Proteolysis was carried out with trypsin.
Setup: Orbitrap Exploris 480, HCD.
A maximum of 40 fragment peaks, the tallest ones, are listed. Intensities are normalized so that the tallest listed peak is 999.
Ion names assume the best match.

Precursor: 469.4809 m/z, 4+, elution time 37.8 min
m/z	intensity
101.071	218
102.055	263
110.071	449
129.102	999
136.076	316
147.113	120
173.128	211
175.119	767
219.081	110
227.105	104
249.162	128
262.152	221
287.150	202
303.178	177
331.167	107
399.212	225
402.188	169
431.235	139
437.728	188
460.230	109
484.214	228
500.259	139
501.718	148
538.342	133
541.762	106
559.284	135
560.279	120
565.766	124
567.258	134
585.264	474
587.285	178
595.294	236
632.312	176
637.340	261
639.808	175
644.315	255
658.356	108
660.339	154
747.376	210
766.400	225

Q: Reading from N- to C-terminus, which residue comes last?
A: Arginine (R).

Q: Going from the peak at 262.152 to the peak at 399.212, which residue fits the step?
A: The peaks are 137.060 apart, matching histidine (H) with residue mass 137.059.

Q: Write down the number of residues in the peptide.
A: 16 residues.

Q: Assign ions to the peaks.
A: [(175.119, "y1"), (262.152, "y2"), (399.212, "y3"), (500.259, "y4"), (644.315, "y6"), (501.718, "y9++"), (565.766, "y10++"), (632.312, "b5"), (102.055, "imm E"), (110.071, "imm H")]

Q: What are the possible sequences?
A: M[+15.9949]KLNEIKDNEGSTHSR, 99%

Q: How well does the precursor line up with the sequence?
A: m/z (calc) = 469.4811; error = -0.4 ppm.

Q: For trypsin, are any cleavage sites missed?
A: 2 found, after K2 and K7.